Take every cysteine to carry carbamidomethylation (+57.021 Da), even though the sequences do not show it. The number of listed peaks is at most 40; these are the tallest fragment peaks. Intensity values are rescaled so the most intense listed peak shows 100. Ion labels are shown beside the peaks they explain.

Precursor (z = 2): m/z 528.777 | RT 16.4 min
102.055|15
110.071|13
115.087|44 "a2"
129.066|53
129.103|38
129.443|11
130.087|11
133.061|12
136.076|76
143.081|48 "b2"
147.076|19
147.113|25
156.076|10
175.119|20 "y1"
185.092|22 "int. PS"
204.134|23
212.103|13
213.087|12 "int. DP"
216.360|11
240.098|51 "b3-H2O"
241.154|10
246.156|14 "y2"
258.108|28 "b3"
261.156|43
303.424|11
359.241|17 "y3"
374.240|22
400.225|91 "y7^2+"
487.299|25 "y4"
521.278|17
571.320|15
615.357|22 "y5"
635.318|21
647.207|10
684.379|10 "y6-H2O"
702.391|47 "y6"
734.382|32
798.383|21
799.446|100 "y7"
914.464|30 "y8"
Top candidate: AADPSQQLAR
Probability: 99%
Competing matches: none
Theoretical neutral mass: 1055.5360 Da; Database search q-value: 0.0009; Source protein: Adenosine kinase (adoK, P9WID5); Protein positions: 167-176; Organism: Mycobacterium tuberculosis; Precursor neutral mass: 1055.539 Da; Stretches of unproven order: none

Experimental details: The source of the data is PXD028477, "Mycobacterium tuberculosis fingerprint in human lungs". The study's record names Homo sapiens and Mycobacterium tuberculosis H37Rv. Sample details: material: exhaled breath condensate; extract: total protein, trypsin digest. Enzyme used for proteolysis: trypsin. Source instrument: Q Exactive HF-X.